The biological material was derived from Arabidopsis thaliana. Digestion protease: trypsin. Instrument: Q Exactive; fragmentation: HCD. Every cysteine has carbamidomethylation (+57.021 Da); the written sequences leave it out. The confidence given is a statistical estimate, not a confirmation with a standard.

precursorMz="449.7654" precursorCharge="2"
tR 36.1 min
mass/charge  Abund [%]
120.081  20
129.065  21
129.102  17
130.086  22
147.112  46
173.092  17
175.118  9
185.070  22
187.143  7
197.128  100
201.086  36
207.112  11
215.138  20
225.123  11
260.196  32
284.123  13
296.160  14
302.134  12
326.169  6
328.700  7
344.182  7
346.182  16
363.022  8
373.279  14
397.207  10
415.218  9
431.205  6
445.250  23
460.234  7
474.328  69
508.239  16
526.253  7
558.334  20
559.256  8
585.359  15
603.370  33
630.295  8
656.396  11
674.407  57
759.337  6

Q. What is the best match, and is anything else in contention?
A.
1. [-17.0265]-QIAETLIK (confidence 0.99)

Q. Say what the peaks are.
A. 129.102 [y1-H2O], 130.086 [y1-NH3], 147.112 [y1], 173.092 [internal-AE-CO], 187.143 [internal-TL-CO], 197.128 [a2], 201.086 [internal-AE], 207.112 [b2-H2O], 215.138 [internal-TL], 225.123 [b2], 260.196 [y2], 284.123 [internal-AET-H2O], 296.160 [b3], 302.134 [internal-AET], 326.169 [internal-ETL-H2O], 328.700 [y6-H2O²⁺], 344.182 [internal-ETL], 373.279 [y3], 415.218 [internal-IAET], 474.328 [y4], 508.239 [b5-H2O], 526.253 [b5], 585.359 [y5-H2O], 603.370 [y5], 656.396 [y6-H2O], 674.407 [y6]